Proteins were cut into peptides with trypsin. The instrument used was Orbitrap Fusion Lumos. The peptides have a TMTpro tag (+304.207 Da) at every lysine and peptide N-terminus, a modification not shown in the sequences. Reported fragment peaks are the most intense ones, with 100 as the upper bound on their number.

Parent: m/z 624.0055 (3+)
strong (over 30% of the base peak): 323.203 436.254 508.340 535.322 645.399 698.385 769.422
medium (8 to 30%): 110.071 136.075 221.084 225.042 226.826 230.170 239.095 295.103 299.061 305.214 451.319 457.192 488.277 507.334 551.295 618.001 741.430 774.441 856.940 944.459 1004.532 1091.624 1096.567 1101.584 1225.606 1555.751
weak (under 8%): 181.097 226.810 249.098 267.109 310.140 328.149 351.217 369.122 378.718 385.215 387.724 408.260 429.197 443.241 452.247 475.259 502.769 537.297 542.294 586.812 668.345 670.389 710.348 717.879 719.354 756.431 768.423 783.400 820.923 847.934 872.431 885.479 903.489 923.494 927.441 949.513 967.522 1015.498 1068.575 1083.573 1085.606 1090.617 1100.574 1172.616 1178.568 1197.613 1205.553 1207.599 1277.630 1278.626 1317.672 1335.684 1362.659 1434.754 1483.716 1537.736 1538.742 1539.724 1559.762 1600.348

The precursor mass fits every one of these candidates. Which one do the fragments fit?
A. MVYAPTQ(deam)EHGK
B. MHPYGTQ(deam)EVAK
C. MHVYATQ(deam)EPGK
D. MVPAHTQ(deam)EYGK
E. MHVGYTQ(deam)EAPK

Option A. A count of matched b and y ions gives 27 for A, 5 for B, 7 for C, 10 for D and 5 for E.

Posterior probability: 99%
Matched peaks: y1 at 451.32; y2 at 508.34; y3 at 645.40; y3++ at 323.20; y4 at 774.44; y4++ at 387.72; y5 at 903.49; y5++ at 452.25; y6 at 1004.53; y6++ at 502.77; y7 at 1101.58; y7++ at 551.30; y8 at 1172.62; y8++ at 586.81; y9 at 1335.68; y9++ at 668.35; y10 at 1434.75; y10++ at 717.88; b1 at 436.25; b2 at 535.32; b3 at 698.39; b4 at 769.42; b6 at 967.52; b7 at 1096.57; b8 at 1225.61; b9 at 1362.66; b10++ at 710.35; y4-H2O at 756.43; y4-H2O++ at 378.72; y5-H2O at 885.48; y5-H2O++ at 443.24; y7-H2O at 1083.57; y7-H2O++ at 542.29; y9-H2O at 1317.67; b6-H2O at 949.51; b8-H2O at 1207.60; a1 at 408.26; a3 at 670.39; a4 at 741.43; a7 at 1068.58; a8 at 1197.61; precursor-H2O+++ at 618.00; int(EH-H2O) at 249.10; int(EH) at 267.11; int(PTQ(deam)-H2O) at 310.14; int(PTQ(deam)) at 328.15; int(PTQ(deam)E) at 457.19; immonium H at 110.07; immonium Y at 136.08; cleaved tag at 305.21